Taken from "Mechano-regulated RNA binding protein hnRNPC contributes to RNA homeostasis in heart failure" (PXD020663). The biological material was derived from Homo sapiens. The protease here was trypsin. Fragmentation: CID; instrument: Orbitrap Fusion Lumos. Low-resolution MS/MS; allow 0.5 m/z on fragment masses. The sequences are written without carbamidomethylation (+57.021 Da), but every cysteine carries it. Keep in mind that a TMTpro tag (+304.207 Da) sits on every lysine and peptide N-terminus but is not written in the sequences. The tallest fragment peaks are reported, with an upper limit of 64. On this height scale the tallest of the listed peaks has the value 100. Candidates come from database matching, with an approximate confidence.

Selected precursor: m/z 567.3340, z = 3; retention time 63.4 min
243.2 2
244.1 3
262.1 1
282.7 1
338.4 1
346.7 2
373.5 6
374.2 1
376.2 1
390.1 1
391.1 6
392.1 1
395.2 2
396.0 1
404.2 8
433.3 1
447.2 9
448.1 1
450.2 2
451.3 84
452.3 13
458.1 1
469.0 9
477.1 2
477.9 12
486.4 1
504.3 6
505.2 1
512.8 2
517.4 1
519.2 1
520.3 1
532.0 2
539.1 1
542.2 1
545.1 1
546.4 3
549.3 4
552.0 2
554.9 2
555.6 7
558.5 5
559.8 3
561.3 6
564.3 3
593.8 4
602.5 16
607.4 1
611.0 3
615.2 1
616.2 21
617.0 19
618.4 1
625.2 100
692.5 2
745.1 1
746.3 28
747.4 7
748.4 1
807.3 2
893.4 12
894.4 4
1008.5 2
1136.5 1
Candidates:
* M(+15.99)ELLTNNLK, probability 60%
Explained peaks: 625.2: y8(2+) or b8(2+) | 451.3: y1 | 893.4: y5 | 447.2: y5(2+) | 404.2: b4(2+) | 894.4: y5 M+1 | 559.8: b7-18(2+) | 546.4: y2-18 | 564.3: y2 | 807.3: b4 | 395.2: b4-18(2+)